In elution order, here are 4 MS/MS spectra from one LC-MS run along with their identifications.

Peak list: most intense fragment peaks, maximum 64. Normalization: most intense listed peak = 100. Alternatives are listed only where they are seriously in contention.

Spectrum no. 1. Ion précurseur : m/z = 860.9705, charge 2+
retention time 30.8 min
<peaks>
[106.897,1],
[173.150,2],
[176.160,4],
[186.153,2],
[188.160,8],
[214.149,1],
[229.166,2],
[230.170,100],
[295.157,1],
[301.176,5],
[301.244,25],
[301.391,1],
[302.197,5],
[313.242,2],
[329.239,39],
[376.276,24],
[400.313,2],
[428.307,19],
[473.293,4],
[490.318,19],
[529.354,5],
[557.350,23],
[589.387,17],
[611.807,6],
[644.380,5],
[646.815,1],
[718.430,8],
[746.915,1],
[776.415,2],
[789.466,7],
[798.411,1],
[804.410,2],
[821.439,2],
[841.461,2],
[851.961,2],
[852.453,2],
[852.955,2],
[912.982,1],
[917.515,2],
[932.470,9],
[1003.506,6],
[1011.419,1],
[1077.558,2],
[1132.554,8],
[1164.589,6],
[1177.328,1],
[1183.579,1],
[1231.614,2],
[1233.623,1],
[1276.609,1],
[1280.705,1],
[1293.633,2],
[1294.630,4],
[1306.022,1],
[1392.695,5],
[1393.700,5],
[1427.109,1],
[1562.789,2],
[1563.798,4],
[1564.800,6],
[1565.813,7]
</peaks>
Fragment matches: {"y1+ +K(+229.16)": 376.28, "y2+ +N": 490.32, "y3+ +V": 589.39, "y4+ +E": 718.43, "y5+ +A": 789.47, "y7+ +C(+57.02)Q": 1077.56, "y8+ +S": 1164.59, "y9+ +E": 1293.63, "y10+ +V": 1392.70, "b1+ +(+229.16)-V": 329.24, "b2+ +V": 428.31, "b3+ +E": 557.35, "b4+ +S": 644.38, "b5+ +C(+57.02)": 804.41, "b6+ +Q": 932.47, "b7+ +A": 1003.51, "b8+ +E": 1132.55, "b9+ +V": 1231.61, "y2-NH3+": 473.29, "y9-NH3+": 1276.61, "a1+": 301.24, "a2+": 400.31, "a3+": 529.35, "a5+": 776.42, "prec-H2O++": 851.96, "prec-NH3++": 852.45, "whole tag": 230.17, "prec-NH3++ 13C": 852.96, "y10+ 13C": 1393.70}
Potential peptides: {"(+229.16)-VVESC(+57.02)QAEVNK(+229.16)": 0.99}
Precursor neutral mass: 1719.926 Da
Residues the ladder does not order: none

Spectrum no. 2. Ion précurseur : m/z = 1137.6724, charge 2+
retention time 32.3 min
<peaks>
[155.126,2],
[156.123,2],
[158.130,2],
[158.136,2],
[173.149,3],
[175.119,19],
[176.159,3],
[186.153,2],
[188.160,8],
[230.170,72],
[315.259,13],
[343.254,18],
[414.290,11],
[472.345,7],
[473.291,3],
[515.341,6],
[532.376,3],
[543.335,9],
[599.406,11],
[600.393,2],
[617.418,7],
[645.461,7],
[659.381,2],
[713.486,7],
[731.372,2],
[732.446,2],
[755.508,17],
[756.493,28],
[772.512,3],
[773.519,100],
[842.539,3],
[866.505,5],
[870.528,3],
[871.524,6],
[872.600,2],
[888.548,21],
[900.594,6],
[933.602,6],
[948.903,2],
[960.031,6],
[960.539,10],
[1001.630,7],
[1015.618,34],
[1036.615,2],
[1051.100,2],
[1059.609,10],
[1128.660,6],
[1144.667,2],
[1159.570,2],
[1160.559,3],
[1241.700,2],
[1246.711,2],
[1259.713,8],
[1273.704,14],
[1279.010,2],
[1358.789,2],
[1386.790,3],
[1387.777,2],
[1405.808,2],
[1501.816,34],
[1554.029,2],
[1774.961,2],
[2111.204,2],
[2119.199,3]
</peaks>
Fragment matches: {"y1+ +R": 175.12, "y2+ +K(+229.16)": 532.38, "y3+ +L": 645.46, "y4+ +Q": 773.52, "y5+ +D": 888.55, "y6+ +I": 1001.63, "y8+ +EE": 1259.71, "y10++ +K(+229.16)D": 866.51, "b1+ +(+229.16)-I": 343.25, "b2+ +A": 414.29, "b3+ +E": 543.34, "b4+ +K(+229.16)": 900.59, "b5+ +D": 1015.62, "b6+ +E": 1144.67, "b7+ +E": 1273.70, "b8+ +I": 1386.79, "b9+ +D": 1501.82, "y4-H2O+": 755.51, "y4-NH3+": 756.49, "y5-H2O+": 870.53, "y5-NH3+": 871.52, "y8-H2O+": 1241.70, "a1+": 315.26, "a3+": 515.34, "a4+": 872.60, "a8+": 1358.79, "prec-H2O++": 1128.66, "internal-K(+229.16)D": 473.29, "internal-QLK(+229.16)": 599.41, "internal-EK(+229.16)DE": 731.37, "whole tag": 230.17}
Potential peptides: {"(+229.16)-IAEK(+229.16)DEEIDQLK(+229.16)R": 0.99}
Precursor neutral mass: 2273.330 Da
Residues the ladder does not order: none

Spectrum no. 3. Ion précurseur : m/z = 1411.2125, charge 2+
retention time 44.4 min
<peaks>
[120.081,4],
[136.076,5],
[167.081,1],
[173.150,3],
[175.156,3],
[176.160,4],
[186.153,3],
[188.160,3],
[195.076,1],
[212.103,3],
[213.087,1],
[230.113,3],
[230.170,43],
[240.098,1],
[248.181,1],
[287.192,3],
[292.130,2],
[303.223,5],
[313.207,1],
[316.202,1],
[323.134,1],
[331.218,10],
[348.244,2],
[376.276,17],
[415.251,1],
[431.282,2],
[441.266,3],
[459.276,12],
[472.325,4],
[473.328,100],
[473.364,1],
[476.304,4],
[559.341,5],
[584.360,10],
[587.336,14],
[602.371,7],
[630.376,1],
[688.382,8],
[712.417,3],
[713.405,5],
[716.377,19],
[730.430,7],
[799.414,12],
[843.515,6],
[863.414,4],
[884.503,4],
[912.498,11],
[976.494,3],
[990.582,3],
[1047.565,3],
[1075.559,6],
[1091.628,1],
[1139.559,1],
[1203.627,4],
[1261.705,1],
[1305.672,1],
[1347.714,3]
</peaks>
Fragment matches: {"y1+ +K(+229.16)": 376.28, "y2+ +P": 473.33, "y3+ +E": 602.37, "y4+ +Q": 730.43, "y5+ +I": 843.52, "y6+ +F": 990.58, "y7+ +T": 1091.63, "b1+ +(+229.16)-T": 331.22, "b2+ +Q": 459.28, "b3+ +Q": 587.34, "b4+ +E": 716.38, "b5+ +M(+15.99)": 863.41, "b6+ +L": 976.49, "b7+ +Y": 1139.56, "y3-H2O+": 584.36, "y4-H2O+": 712.42, "y4-NH3+": 713.41, "y9-CH4SO+": 1261.71, "b2-H2O+": 441.27, "b5-CH4SO+": 799.41, "b6-CH4SO+": 912.50, "b7-CH4SO+": 1075.56, "b8-CH4SO+": 1203.63, "a1+": 303.22, "a2+": 431.28, "a3+": 559.34, "a4+": 688.38, "internal-QT-H2O": 212.10, "internal-QT": 230.11, "internal-YQ": 292.13, "F immonium": 120.08, "Y immonium": 136.08, "whole tag": 230.17}
Potential peptides: {"(+229.16)-TQQEM(+15.99)LYQTQM(+15.99)STFIQEPK(+229.16)": 0.99}
Precursor neutral mass: 2820.410 Da
Residues the ladder does not order: Q8-S12

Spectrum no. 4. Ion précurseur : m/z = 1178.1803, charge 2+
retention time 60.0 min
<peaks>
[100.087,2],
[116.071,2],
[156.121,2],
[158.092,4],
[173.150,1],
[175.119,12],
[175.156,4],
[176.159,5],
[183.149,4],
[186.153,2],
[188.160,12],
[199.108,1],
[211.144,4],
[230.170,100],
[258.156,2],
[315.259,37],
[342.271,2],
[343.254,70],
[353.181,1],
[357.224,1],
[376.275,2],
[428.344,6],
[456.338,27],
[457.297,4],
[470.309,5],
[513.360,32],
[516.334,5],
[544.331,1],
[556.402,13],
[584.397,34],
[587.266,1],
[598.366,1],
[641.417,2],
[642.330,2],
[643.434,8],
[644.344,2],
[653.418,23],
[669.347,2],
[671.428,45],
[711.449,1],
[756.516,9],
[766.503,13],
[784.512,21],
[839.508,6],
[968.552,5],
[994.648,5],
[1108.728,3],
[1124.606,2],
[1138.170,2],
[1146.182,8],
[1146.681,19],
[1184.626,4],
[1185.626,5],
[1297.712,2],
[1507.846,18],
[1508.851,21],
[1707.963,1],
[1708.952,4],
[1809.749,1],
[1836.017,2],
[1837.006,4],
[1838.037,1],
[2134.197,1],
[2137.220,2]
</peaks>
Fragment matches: {"y1+ +R": 175.12, "b1+ +(+229.16)-L": 343.25, "b2+ +L": 456.34, "b3+ +G": 513.36, "b4+ +A": 584.40, "b5+ +S": 671.43, "b6+ +L": 784.51, "b8+ +PL": 994.65, "y1-NH3+": 158.09, "y2-CH4SO+": 258.16, "y3-CH4SO+": 357.22, "y4-CH4SO+": 470.31, "y5-CH4SO+": 598.37, "y6-CH4SO+": 711.45, "y7-CH4SO+": 839.51, "y8-CH4SO+": 968.55, "y10-CH4SO+": 1184.63, "y11-CH4SO+": 1297.71, "y13-CH4SO+": 1507.85, "y15-CH4SO+": 1707.96, "y17-CH4SO+": 1836.02, "b5-H2O+": 653.42, "b6-H2O+": 766.50, "a1+": 315.26, "a2+": 428.34, "a4+": 556.40, "a5+": 643.43, "a6+": 756.52, "prec-CH4SO++": 1146.18, "internal-LP-CO": 183.15, "internal-LP": 211.14, "internal-PLLSEE": 669.35, "whole tag": 230.17, "prec-CH4SO++ 13C": 1146.68, "y10-CH4SO+ 13C": 1185.63, "y13-CH4SO+ 13C": 1508.85, "y17-CH4SO+ 13C": 1837.01}
Potential peptides: {"(+229.16)-LLGASLPLLSEEQLQLVM(+15.99)R": 0.90}
Precursor neutral mass: 2354.346 Da
Residues the ladder does not order: P7-L8, L9-M18

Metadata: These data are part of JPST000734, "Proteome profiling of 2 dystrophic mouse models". The sample was sourced from Mus musculus. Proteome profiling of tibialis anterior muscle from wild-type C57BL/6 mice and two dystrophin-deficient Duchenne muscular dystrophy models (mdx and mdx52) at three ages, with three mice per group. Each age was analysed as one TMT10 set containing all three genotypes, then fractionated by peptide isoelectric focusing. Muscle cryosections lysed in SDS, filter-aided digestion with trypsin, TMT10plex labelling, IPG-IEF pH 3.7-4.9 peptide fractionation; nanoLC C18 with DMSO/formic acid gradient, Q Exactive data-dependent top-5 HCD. Experimental condition: strain: C57BL/6 background; material: tibialis anterior muscle; health: mixed: healthy and Duchenne muscular dystrophy models; multiplexed genotypes: wild type, mdx, mdx52 (3 mice each); fraction: IEF fraction 53. Proteolytic enzyme: trypsin. MS2 spectra: HCD, acquired on Q Exactive.